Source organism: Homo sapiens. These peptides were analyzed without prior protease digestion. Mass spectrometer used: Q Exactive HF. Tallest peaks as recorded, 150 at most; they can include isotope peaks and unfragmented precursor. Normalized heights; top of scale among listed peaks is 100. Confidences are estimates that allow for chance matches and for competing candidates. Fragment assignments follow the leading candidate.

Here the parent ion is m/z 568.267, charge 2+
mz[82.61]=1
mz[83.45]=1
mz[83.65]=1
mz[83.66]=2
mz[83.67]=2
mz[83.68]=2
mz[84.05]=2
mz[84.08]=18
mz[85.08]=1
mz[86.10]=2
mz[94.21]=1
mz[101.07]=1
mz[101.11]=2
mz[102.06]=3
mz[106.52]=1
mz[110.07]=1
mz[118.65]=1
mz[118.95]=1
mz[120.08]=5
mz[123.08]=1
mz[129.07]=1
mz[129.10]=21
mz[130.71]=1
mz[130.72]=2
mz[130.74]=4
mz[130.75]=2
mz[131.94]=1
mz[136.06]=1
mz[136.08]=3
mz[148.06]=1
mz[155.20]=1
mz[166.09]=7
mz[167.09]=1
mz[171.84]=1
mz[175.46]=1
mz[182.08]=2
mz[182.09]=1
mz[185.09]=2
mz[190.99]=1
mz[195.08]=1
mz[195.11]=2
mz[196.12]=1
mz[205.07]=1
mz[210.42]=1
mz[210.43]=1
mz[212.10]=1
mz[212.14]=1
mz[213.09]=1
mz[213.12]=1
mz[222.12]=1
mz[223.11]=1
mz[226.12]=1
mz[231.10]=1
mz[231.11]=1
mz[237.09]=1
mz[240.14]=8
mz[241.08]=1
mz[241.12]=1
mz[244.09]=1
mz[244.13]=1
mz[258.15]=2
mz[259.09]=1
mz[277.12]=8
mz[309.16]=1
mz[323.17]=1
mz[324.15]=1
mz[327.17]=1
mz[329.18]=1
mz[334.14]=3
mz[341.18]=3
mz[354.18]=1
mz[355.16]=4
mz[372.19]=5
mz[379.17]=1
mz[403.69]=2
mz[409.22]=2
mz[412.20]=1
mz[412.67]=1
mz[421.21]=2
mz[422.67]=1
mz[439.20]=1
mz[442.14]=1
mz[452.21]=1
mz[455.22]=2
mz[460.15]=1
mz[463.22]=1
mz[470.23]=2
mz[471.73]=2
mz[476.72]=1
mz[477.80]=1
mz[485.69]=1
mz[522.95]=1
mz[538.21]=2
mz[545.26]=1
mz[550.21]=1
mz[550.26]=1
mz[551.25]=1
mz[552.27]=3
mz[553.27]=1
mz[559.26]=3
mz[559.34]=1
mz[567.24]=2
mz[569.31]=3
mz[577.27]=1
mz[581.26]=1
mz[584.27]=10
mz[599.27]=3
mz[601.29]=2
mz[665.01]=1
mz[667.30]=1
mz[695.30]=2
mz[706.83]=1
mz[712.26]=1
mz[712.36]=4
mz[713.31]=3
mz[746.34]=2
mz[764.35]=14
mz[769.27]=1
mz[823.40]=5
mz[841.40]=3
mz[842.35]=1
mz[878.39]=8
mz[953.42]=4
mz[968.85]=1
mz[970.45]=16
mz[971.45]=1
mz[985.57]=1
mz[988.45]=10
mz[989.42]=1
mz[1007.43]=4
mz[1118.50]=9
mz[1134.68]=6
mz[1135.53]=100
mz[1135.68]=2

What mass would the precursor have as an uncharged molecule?
The neutral mass is 1134.519 Da, from (m/z − 1.00728) × 2.

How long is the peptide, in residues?
A total of 9 residues.

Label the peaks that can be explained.
166.09: y1 +F, 552.27: y4 +KEE, 667.30: y5 +D, 764.35: y6 +P, 878.39: y7 +N, 1007.43: y8 +E, 258.15: b2 +KE, 372.19: b3 +N, 584.27: b5 +PD, 712.36: b6 +K, 841.40: b7 +E, 421.21: b7^2, 970.45: b8 +E, 277.12: y2-H2O, 746.34: y6-H2O, 989.42: y8-H2O, 240.14: b2-H2O, 241.12: b2-NH3, 354.18: b3-H2O, 355.16: b3-NH3, 452.21: b4-NH3, 226.12: b4-H2O^2, 823.40: b7-H2O, 412.20: b7-H2O^2, 953.42: b8-NH3, 476.72: b8-H2O^2, 101.11: a1, 559.26: prec-H2O^2, 1135.53: prec, 341.18: internal-PDK, 455.22: internal-NPDK, 470.23: internal-PDKE, 599.27: internal-PDKEE, 84.05: imm. E-H2O, 84.08: imm. K-NH3, 102.06: imm. E, 120.08: imm. F, 85.08: imm. K-NH3 iso1, 167.09: y1 iso1, 553.27: y4 iso1, 971.45: b8 iso1

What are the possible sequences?
KENPDKEEF
How sure: 0.99
Next best: -